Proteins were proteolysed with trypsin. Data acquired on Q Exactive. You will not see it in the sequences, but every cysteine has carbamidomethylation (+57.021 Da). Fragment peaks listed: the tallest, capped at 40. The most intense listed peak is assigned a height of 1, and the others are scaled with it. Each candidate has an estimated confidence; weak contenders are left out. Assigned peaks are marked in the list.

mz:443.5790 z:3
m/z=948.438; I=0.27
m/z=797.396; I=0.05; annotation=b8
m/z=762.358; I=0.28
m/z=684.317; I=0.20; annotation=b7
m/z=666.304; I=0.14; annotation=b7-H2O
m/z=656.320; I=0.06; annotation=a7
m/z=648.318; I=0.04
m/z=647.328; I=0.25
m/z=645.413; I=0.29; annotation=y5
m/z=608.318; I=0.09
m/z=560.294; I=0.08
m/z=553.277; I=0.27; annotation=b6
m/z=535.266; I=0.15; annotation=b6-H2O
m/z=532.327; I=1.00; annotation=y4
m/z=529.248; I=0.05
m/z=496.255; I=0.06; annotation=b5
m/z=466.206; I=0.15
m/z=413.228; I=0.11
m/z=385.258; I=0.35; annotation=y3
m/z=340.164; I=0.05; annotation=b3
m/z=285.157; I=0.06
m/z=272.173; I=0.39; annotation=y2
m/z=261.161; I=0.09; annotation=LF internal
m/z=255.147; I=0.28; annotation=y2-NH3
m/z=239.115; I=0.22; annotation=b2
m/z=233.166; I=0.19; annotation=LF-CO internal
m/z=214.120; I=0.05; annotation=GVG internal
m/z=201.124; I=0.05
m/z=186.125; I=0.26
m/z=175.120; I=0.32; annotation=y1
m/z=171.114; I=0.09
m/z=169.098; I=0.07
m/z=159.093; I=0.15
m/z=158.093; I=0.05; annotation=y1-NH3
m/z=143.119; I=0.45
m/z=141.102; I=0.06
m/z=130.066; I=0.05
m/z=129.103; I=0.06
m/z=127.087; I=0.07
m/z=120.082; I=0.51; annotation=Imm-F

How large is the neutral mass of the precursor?
Result 1327.715 Da; calc: (m/z − 1.00728) × 3.

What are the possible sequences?
THTGVGMLFLPR, 99%

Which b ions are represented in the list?
b2, b3, b5, b6, b7 and b8.

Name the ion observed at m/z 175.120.
You are looking at y1 at m/z 175.120, which corresponds to the last residue (R), charge 1+.

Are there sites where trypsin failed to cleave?
No, none.